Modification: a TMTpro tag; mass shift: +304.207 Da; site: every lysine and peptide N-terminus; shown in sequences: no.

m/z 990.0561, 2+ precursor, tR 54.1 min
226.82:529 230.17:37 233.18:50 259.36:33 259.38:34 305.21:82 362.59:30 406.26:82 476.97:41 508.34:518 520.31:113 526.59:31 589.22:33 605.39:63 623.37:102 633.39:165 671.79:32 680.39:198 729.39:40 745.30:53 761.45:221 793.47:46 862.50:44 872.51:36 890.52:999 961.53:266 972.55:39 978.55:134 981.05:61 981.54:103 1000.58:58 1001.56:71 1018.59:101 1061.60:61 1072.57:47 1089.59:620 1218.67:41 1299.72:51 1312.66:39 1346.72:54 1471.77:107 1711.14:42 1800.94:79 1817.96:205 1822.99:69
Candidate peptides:
  TNLQEAQPLGN(deam)GK - 99%
Mods: deamidation on N11; Molecular formula: C73[13C]14H145N19[15N]4O28; Error: -0.2 ppm; Intensity explained: 71%; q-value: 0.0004; Order taken from the database: E5-A6, G12-K13
Explained peaks: y6 890.52, b7 1089.59, y2 508.34, b6 961.53, b4 761.45, y4 680.39, b3 633.39, b2 520.31, b11 1471.77, precursor-17^2 981.54, y3 623.37, y7 1018.59, whole tag 305.21, b1 406.26, y7-17 1001.56, a3 605.39, a7 1061.60, precursor-18^2 981.05, y10 1346.72, b9 1299.72, b7-17 1072.57, y5 793.47, y9 1218.67

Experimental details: Protease for the digest: trypsin. Measurements were performed with Orbitrap Fusion Lumos as the instrument.